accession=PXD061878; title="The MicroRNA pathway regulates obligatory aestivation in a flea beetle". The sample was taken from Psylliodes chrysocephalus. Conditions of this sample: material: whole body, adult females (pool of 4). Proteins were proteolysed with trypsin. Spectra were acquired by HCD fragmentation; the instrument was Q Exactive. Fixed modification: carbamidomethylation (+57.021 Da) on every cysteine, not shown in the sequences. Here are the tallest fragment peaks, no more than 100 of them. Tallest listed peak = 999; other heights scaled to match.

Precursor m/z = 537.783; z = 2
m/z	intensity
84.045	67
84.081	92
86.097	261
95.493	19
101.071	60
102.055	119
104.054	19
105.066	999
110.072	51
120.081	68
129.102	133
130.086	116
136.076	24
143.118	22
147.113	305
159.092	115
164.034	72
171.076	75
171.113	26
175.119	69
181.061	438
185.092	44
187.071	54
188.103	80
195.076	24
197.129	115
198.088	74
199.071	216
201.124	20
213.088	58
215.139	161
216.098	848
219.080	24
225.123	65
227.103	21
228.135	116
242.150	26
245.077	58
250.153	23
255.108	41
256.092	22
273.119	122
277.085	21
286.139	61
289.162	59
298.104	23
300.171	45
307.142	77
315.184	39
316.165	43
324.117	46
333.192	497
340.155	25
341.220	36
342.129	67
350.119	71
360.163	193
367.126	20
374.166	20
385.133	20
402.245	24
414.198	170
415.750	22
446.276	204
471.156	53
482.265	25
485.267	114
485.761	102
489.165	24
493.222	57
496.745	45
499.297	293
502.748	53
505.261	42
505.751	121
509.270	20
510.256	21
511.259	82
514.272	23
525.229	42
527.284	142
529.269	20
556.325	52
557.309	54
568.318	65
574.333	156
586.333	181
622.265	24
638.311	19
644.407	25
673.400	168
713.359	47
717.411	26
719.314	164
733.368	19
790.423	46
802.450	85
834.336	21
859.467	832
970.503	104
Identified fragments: y1 +K at 147.113; y2 +W at 333.192; y3 +I at 446.276; y4 +Q at 574.333; y5 +V at 673.400; y6 +E at 802.450; y7 +G at 859.467; b2 +SQ at 216.098; b3 +G at 273.119; y1-H2O at 129.102; y1-NH3 at 130.086; y2-H2O at 315.184; y2-NH3 at 316.165; y4-H2O at 556.325; y4-NH3 at 557.309; y8-NH3 at 970.503; b2-H2O at 198.088; b2-NH3 at 199.071; b3-H2O at 255.108; b3-NH3 at 256.092; b4-NH3 at 385.133; a2 at 188.103; precursor-NH3 2+ at 529.269; int GE at 187.071; int VQ at 228.135; int QI at 242.150; int GEV at 286.139; int IW at 300.171; int VQI at 341.220; int QGEV at 414.198; imm. E-H2O at 84.045; imm. K-NH3 at 84.081; imm. L/I at 86.097; imm. Q at 101.071; imm. E at 102.055; imm. W at 159.092
Candidate peptides:
1. SQGEVQIWK: 99%
PTMs: none | Monoisotopic mass: 1073.5506 Da | Backbone bonds with an ion: 7 of 8 | Protein match: Paramyosin (PSYICH_LOCUS13448, A0A9P0GES1) | Protein positions: 292-300 | Organism: Psylliodes chrysocephalus | Residues the ladder does not order: S1-Q2